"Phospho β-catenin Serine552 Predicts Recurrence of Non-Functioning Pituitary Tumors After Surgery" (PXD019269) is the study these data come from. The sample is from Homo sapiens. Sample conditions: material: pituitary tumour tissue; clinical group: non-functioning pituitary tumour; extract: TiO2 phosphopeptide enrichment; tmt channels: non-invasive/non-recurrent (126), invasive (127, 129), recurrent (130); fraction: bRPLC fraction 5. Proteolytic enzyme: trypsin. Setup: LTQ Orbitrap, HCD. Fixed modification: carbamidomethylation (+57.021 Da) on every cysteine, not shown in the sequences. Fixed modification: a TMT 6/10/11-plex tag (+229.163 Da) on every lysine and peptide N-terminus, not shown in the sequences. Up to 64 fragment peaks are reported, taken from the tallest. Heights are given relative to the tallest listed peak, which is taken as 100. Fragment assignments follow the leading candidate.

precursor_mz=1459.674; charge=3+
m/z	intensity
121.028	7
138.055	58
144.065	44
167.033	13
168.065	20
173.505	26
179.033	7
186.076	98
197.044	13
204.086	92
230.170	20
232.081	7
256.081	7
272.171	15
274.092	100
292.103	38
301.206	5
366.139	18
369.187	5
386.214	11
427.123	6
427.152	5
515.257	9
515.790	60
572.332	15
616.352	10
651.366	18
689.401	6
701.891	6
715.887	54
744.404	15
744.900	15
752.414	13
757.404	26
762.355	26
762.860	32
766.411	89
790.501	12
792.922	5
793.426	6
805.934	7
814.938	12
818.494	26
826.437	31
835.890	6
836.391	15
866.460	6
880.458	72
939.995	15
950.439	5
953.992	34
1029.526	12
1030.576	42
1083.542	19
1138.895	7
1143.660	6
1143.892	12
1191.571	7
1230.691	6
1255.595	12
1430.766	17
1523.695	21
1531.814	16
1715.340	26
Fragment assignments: 138.055 is ox HexNAc fragment; 144.065 is ox HexNAc fragment; 168.065 is ox HexNAc-2H2O; 186.076 is ox HexNAc-H2O; 204.086 is ox HexNAc; 230.170 is whole tag; 272.171 is y(2); 274.092 is ox NeuAc-H2O; 292.103 is ox NeuAc; 301.206 is b(1); 366.139 is ox HexHexNAc; 369.187 is y(3)-NH3; 386.214 is y(3); 515.257 is y(4); 515.790 is b(5)++; 572.332 is b(6)++; 651.366 is b(8)++; 715.887 is b(9)++; 757.404 is b(10)-H2O++; 762.355 is y(14)++; 762.860 is y(14)++ isotope; 766.411 is b(10)++; 790.501 is a(3); 805.934 is b(11)-H2O++; 814.938 is b(11)++; 818.494 is b(3); 826.437 is y(7); 835.890 is y(15)++; 880.458 is b(12)++; 953.992 is b(13)++; 1030.576 is b(5); 1083.542 is y(9); 1143.660 is b(6); 1143.892 is Y0+++; 1230.691 is b(7); 1255.595 is y(11); 1430.766 is b(9); 1523.695 is y(14); 1531.814 is b(10); 1715.340 is Y0++
Call: ACKPDLSAETPMFPGNGDEQPLTENPR plus O-linked sugar of composition HexNAc1Hex1NeuAc2 (+947.323 Da), site not determined [high, 90%]
Observed mass: 4376.000 Da